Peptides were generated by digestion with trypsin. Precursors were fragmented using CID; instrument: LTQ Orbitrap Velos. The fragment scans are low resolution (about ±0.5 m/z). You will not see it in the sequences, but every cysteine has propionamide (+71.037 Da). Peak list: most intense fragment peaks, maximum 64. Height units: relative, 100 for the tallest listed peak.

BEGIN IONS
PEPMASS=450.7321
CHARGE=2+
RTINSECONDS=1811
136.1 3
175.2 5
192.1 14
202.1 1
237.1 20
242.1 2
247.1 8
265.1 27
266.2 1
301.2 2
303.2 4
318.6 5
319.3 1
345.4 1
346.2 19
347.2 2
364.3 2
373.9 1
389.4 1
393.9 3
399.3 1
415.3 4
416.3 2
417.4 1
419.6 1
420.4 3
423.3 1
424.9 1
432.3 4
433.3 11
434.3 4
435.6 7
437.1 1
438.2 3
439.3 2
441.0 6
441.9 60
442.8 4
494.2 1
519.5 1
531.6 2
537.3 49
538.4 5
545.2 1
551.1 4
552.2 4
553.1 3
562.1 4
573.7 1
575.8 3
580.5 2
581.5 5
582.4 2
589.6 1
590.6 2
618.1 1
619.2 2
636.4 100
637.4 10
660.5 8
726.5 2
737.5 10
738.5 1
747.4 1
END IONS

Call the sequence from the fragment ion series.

In neutral form, the 2+ precursor at m/z 450.7321 has a mass of 899.450 Da.

The y-ion series, read from the C-terminus, with a start of 19.018 (water plus a proton):
y1 175.2: +156.2 = R
y2 303.2: +128.0 = K/Q
y4 537.3: +234.1 = a gap that fits A + Y, or F + S, or H + P, or M(+15.99) + S (order open)
y5 636.4: +99.1 = V
y6 737.5: +101.1 = T
Subtract the last y ion from the whole peptide (MH+): 163.0 = Y

These steps get as far as YTV[gap 234.1](K/Q)R, leaving the gaps open.

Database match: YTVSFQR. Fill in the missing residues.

234.1: SF, 234.100 by calculation
Its calculated mass is 899.450 Da, and the precursor gives 899.450.

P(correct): 98%
Labelled peaks: y5 = 636.4, prec-H2O++ = 441.9, y4 = 537.3, b2 = 265.1, a2 = 237.1, b3-H2O = 346.2, b4-H2O or y3-NH3 = 433.3, y6 = 737.5, y5 isotope = 637.4, b2-H2O = 247.1, y4 isotope = 538.4, y1 = 175.2, y3-H2O = 432.3, y2 = 303.2, y6 isotope = 738.5